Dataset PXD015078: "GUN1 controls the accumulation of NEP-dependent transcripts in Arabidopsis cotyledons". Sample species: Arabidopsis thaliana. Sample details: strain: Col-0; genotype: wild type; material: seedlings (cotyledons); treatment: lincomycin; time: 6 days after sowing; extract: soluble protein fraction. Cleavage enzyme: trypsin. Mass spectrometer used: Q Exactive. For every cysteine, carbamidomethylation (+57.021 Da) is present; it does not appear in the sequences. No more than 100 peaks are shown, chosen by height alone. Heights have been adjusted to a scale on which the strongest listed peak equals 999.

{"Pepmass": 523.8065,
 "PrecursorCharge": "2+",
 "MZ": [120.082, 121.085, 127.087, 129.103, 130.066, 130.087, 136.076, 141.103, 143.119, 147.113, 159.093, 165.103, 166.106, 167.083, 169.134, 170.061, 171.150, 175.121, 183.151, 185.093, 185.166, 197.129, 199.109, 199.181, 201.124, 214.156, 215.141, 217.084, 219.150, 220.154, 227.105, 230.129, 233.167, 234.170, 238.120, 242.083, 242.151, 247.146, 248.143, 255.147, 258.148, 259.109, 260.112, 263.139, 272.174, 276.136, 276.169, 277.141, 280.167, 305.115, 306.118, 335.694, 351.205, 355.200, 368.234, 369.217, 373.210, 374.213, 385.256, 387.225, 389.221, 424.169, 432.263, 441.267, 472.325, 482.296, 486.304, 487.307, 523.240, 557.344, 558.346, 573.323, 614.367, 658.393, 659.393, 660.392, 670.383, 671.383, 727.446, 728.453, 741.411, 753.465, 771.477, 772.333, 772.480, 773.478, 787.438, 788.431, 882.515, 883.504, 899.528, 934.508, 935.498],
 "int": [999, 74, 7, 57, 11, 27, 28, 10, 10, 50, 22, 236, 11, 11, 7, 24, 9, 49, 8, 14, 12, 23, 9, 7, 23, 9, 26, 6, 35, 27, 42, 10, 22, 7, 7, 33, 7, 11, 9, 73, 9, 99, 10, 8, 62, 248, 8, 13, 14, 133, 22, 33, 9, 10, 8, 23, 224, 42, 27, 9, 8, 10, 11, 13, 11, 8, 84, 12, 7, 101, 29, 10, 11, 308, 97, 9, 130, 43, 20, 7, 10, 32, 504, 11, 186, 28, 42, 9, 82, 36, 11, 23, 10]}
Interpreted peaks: y1+ at 175.121, y2+ at 272.174, y3+ at 385.256, y4+ at 486.304, y5+ at 557.344, y6+ at 658.393, y7+ at 771.477, y8+ at 899.528, b2+ at 276.136, b3+ at 389.221, y2-NH3+ at 255.147, y3-NH3+ at 368.234, y7-H2O+ at 753.465, y8-NH3+ at 882.515, y8-H2O++ at 441.267, b2-NH3+ at 259.109, a2+ at 248.143, int LT-H2O at 197.129, int QL-CO at 214.156, int LT at 215.141, int QL at 242.151, int LTAT at 387.225, immonium F at 120.082, immonium F M+1 at 121.085, b2-NH3+ M+1 at 260.112, b2+ M+1 at 277.141, y4+ M+1 at 487.307, y5+ M+1 at 558.346, y6+ M+1 at 659.393, y6+ M+2 at 660.392, y7+ M+1 at 772.480, y7+ M+2 at 773.478
Ranking:
1. FQLTATLPR - 0.99
Modified residues: none; Molecular formula: C48H79N13O13; Mass error: +6.1 ppm; Explained intensity: 65%; Neutral mass: 1045.598 Da; Order not fixed by the main ion series: none